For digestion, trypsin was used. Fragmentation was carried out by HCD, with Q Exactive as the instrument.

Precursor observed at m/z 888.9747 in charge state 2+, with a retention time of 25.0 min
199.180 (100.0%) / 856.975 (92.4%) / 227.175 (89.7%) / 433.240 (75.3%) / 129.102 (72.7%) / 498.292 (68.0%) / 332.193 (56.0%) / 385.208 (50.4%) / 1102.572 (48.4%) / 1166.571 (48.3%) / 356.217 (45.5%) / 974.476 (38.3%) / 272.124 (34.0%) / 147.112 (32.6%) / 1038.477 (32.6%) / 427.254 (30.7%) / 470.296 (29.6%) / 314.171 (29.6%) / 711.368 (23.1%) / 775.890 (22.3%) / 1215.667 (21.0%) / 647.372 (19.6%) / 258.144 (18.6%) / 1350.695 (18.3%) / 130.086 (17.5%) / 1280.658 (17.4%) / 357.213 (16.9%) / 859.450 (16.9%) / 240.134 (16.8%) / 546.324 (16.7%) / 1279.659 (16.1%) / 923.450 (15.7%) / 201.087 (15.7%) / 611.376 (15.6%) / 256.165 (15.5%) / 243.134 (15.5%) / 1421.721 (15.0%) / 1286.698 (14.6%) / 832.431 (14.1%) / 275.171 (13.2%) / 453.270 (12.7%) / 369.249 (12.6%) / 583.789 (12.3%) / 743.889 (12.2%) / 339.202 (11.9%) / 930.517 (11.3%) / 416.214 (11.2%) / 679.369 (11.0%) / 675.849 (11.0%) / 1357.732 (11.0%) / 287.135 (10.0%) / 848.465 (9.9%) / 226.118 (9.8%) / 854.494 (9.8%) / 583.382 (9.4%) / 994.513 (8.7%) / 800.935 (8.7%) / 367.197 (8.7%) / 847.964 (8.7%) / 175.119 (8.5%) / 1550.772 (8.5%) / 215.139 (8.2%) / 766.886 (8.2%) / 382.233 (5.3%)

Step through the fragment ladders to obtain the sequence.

Precursor record: m/z 888.9747 | charge 2+ | neutral mass 1775.935 Da.

y ions: C-terminus first, starting mass water plus a proton (19.018):
y1 147.112: +128.094 = K
y2 275.171: +128.059 = Q
y3 332.193: +57.022 = G
y4 433.240: +101.047 = T
y5 546.324: +113.084 = L/I
y6 647.372: +101.048 = T
y8 923.450: +276.078 = a mass that would fit E + M(+15.99)
y9 1038.477: +115.027 = D
y10 1166.571: +128.094 = K
y11 1279.659: +113.088 = L/I
y12 1350.695: +71.036 = A
y13 1421.721: +71.026 = A
y14 1550.772: +129.051 = E
The whole peptide (MH+) lies 226.17 above the last y ion, matching possibly L/I + L/I

Reading the b ions from the N-terminus, with a proton (1.007) as the start:
b2 227.175: +226.168 = possibly L/I + L/I
b3 356.217: +129.042 = E
b4 427.254: +71.037 = A
b5 498.292: +71.038 = A
b6 611.376: +113.084 = L/I
b8 854.494: +243.118 = a mass that would fit D + K, or G + W, or R + S

Together the steps give <gap 226.168>EAALKD<gap 276.078>TLTGQK, with each open stretch written as its mass. Leu and Ile weigh the same, so both are written L.

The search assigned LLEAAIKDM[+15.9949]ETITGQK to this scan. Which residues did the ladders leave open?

226.168: LL, 226.168 by calculation
276.078: M[+15.9949]E, 276.078 by calculation
Total: 1775.934 Da calculated, 1775.935 Da from the precursor.

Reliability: 0.99
Assignments: {"y1-H2O+": 129.102, "y1-NH3+": 130.086, "y1+": 147.112, "a2+": 199.180, "int EA": 201.087, "int TI": 215.139, "b2+": 227.175, "int LE": 243.134, "int AAI": 256.165, "y2-NH3+": 258.144, "int EAA": 272.124, "y2+": 275.171, "int TGQ": 287.135, "int LEA": 314.171, "y3+": 332.193, "b3+": 356.217, "int IKD": 357.213, "int LEAA": 385.208, "y4-NH3+": 416.214, "b4+": 427.254, "y4+": 433.240, "a5+": 470.296, "b5+": 498.292, "y5+": 546.324, "a6+": 583.382, "y10++": 583.789, "b6+": 611.376, "y6+": 647.372, "y12++": 675.849, "y13-CH4SO++": 679.369, "y13++": 711.368, "y14-CH4SO++": 743.889, "y14-H2O++": 766.886, "y14++": 775.890, "y15++": 832.431, "b8+": 854.494, "parent-CH4SO++": 856.975, "y8-CH4SO+": 859.450, "y8+": 923.450, "y9-CH4SO+": 974.476, "y9+": 1038.477, "y10-CH4SO+": 1102.572, "y10+": 1166.571, "y11+": 1279.659, "y11+ isotope": 1280.658, "y12-CH4SO+": 1286.698, "y12+": 1350.695, "y13-CH4SO+": 1357.732, "y13+": 1421.721, "y14+": 1550.772}